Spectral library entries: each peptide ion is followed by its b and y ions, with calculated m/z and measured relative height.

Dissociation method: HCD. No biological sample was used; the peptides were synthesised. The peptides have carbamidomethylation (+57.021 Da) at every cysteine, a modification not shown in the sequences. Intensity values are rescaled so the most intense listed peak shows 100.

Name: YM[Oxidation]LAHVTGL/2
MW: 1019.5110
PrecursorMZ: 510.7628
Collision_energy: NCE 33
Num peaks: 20
132.102 64 y1
189.123 87 y2
290.171 48 y3
311.106 100 b2
316.647 43 b5++
366.181 16 b6++
389.239 7 y4
416.705 15 b7++
424.190 27 b3
429.231 6 y8++
445.215 9 b8++
495.227 20 b4
526.298 48 y5
597.336 34 y6
632.286 91 b5
710.420 66 y7
731.354 25 b6
832.402 12 b7
857.455 36 y8
889.424 10 b8

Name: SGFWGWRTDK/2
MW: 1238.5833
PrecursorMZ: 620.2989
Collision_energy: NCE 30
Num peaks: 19
145.061 4 b2
147.113 12 y1
262.140 3 y2
292.129 20 b3
363.187 5 y3
474.738 42 y7++
478.208 9 b4
519.289 10 y4
535.230 7 b5
548.272 29 y8++
576.783 16 y9++
705.368 18 y5
762.389 100 y6
877.410 4 b7
948.469 58 y7
978.458 3 b8
1093.485 12 b9
1095.537 4 y8
1152.558 1 y9

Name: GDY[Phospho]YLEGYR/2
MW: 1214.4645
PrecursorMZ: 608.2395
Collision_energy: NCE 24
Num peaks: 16
173.056 12 b2
175.119 20 y1
338.182 9 y2
395.204 89 y3
416.085 71 b3
522.215 5 y7++
524.246 100 y4
579.149 34 b4
579.729 13 y8++
637.330 74 y5
692.233 23 b5
800.394 52 y6
821.275 17 b6
878.297 1 b7
1041.360 6 b8
1043.423 29 y7

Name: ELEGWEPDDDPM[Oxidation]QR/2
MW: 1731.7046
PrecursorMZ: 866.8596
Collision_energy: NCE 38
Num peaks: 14
175.119 17 y1
243.134 21 b2
303.178 10 y2
372.177 4 b3
429.198 4 b4
495.203 8 y8++
547.266 100 y4
615.277 6 b5
662.293 12 y5
744.320 4 b6
777.320 10 y6
892.346 6 y7
989.399 42 y8
1118.442 8 y9

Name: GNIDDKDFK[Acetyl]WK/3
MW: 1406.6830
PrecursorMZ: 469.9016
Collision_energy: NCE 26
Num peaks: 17
147.113 8 y1
172.072 26 b2
285.156 2 b3
325.687 2 y4++
333.192 17 y2
447.248 15 y6++
503.298 18 y3
504.761 57 y7++
562.275 100 y8++
618.817 57 y9++
650.366 11 y4
758.332 1 b7
765.393 19 y5
893.488 2 y6
905.400 4 b8
1008.515 3 y7
1123.542 2 y8